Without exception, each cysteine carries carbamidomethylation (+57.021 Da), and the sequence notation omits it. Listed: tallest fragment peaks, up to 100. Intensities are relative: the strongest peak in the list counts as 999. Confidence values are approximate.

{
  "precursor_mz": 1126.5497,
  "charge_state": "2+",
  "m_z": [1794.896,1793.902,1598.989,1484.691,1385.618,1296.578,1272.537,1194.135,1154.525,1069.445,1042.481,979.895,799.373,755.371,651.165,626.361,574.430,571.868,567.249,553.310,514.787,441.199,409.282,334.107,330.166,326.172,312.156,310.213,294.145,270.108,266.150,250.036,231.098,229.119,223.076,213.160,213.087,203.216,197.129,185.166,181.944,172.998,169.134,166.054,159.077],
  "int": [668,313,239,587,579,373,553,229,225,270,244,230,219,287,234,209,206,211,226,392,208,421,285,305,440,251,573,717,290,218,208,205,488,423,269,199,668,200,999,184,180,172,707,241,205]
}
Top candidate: ETVEPVIVLDDTGEDSHGVAVA
Certainty: 0.90
Formula: C96H154N24O38
Precursor error: -0.3 ppm
Explained intensity: 48%
Bond coverage: 9 of 21
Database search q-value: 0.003
Measured neutral mass: 2251.085 Da
Annotated peaks:
  310.213 internal-PVI
  213.087 b2-H2O
  1794.896 y18+i
  1484.691 y15
  1385.618 y14
  312.156 b3-H2O
  1272.537 y13
  231.098 b2
  330.166 b3
  441.199 b4-H2O
  553.310 y6
  1793.902 y18
  755.371 y8
  409.282 internal-PVIV
  326.172 internal-VEP
  1042.481 y11

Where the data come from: The sample analysed here came from Caenorhabditis elegans. Digestion: chymotrypsin.